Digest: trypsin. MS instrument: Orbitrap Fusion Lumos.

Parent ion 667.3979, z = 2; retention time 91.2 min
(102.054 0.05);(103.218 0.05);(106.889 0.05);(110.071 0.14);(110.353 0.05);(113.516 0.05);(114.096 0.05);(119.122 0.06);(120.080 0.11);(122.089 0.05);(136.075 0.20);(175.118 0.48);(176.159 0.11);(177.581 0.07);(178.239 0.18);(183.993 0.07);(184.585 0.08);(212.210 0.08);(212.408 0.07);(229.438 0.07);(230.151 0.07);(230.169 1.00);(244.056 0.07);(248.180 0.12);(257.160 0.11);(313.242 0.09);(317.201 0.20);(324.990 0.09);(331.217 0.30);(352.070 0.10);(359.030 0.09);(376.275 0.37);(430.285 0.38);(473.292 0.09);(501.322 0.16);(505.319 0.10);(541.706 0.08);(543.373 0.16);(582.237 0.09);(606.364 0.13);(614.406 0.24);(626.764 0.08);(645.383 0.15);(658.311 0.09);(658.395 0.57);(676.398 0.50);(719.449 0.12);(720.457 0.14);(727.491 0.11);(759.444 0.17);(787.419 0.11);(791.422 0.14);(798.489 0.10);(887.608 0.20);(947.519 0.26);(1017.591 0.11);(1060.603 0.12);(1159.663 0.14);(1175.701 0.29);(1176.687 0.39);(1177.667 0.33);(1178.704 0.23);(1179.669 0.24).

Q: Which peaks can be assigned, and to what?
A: [(175.12, "y1"), (676.40, "y6"), (791.42, "y7"), (1017.59, "y9"), (317.20, "b1"), (430.29, "b2"), (543.37, "b3"), (658.40, "b4"), (759.44, "b5"), (947.52, "b7"), (1060.60, "b8"), (1159.66, "b9"), (257.16, "y2-NH3"), (230.17, "tag ion")]

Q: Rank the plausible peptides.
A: (+229.16)-SIIDTSTIVR
Confidence: 99%
Other contenders: none
Likely also present: (+229.16)-TVALLTEK(+229.16), charge 2, m/z 666.93; its peaks: y1 376.28, b3 501.32, y2 505.32, y3 606.36, b4 614.41, y4 719.45, b5 727.49